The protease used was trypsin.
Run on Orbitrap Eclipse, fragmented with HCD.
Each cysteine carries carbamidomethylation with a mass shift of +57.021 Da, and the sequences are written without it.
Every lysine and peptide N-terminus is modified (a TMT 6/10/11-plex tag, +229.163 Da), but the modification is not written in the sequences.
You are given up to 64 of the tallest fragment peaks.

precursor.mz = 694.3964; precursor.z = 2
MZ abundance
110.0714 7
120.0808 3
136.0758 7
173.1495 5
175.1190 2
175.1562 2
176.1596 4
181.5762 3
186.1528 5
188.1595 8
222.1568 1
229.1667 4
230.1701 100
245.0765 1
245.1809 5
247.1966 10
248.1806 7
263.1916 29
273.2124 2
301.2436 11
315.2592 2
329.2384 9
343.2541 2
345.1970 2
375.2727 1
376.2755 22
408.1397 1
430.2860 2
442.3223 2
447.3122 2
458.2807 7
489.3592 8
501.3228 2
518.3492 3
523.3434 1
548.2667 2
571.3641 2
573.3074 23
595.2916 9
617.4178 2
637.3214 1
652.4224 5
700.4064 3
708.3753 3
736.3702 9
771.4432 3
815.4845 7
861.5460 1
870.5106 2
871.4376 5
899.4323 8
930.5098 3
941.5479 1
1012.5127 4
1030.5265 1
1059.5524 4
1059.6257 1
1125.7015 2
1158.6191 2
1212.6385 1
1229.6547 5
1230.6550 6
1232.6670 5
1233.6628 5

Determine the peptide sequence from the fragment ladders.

The precursor is at m/z 694.3964, its charge is 2+, and its neutral mass is 1386.778 Da.

The y series goes from the C-terminus, and its starting value is water plus a proton (19.018):
y1 376.2755: +357.2577 = K(+229.16)
y2 489.3592: +113.0837 = L/I
y3 652.4224: +163.0632 = Y
y4 815.4845: +163.0621 = Y
y5 930.5098: +115.0253 = D
y6 1059.5524: +129.0426 = E
Subtract the last y ion from the whole peptide (MH+): 328.23 = V with the terminal +229.16

b ladder as read from the N-terminus, with a proton (1.007) as the base:
b1 329.2384: +328.2311 = V with the terminal +229.16
b2 458.2807: +129.0423 = E
b3 573.3074: +115.0267 = D
b4 736.3702: +163.0628 = Y
b5 899.4323: +163.0621 = Y
b6 1012.5127: +113.0804 = L/I
Last b ion to MH+ minus water: 357.26 = K(+229.16)

Record: peptide VEDYYLK, matched; mass 1386.780 Da, calculated. The steps do not tell L from I, so the letters chosen there are not shown by the ladders.

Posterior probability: 99%
Marked peaks: 136.0758 is Imm-Y | 230.1701 is whole tag | 301.2436 is a1 | 329.2384 is b1 | 376.2755 is y1 | 408.1397 is internal EDY | 430.2860 is a2 | 458.2807 is b2 | 489.3592 is y2 | 573.3074 is b3 | 652.4224 is y3 | 708.3753 is a4 | 736.3702 is b4 | 815.4845 is y4 | 871.4376 is a5 | 899.4323 is b5 | 930.5098 is y5 | 1012.5127 is b6 | 1059.5524 is y6